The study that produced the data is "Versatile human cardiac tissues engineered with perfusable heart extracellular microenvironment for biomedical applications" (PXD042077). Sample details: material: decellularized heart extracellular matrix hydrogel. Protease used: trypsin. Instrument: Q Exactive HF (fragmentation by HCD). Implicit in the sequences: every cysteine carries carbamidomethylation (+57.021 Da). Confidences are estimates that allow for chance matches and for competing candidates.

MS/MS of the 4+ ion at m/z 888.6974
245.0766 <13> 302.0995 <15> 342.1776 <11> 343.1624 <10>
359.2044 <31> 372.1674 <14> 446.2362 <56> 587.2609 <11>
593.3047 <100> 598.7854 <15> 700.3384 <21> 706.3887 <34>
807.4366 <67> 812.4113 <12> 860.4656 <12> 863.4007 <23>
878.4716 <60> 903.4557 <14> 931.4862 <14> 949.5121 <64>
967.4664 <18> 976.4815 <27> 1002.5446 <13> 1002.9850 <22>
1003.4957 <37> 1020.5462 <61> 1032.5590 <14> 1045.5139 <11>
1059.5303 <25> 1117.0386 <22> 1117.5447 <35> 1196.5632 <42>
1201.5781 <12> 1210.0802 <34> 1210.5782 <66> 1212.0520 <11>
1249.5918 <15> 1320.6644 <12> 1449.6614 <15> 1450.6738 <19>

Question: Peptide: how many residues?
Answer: It contains 33 residues.

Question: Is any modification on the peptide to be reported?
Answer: No reportable modification.

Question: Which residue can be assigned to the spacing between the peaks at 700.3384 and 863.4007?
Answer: The two peaks differ by 163.0623; this matches tyrosine (Y), residue mass 163.0633.

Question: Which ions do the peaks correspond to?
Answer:
ion	m/z
int. DE	245.0766
int. DEG	302.0995
y3-NH3+	342.1776
y3+	359.2044
b3+	372.1674
y4+	446.2362
b5+	587.2609
y5+	593.3047
b6+	700.3384
y6+	706.3887
y7+	807.4366
y8-H2O+	860.4656
b7+	863.4007
y8+	878.4716
y9-H2O+	931.4862
y9+	949.5121
b17++	967.4664
b8+	976.4815
y10-H2O+	1002.5446
b18++	1002.9850
b18++ iso1	1003.4957
y10+	1020.5462
b9-H2O+	1045.5139
b19++	1059.5303
b20++	1117.0386
b10-NH3+	1117.5447
b22-NH3++	1201.5781
b22++	1210.0802
b22++ iso1	1210.5782
b11+	1249.5918
b13+	1449.6614
b13+ iso1	1450.6738

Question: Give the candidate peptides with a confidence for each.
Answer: AYHTNLYLSADAEKVQEAIDEGIAAATIFSPSR
How sure: very strong

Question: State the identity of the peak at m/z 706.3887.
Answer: At m/z 706.3887: y6+, corresponding to the last 6 residues (IFSPSR), charge 1+.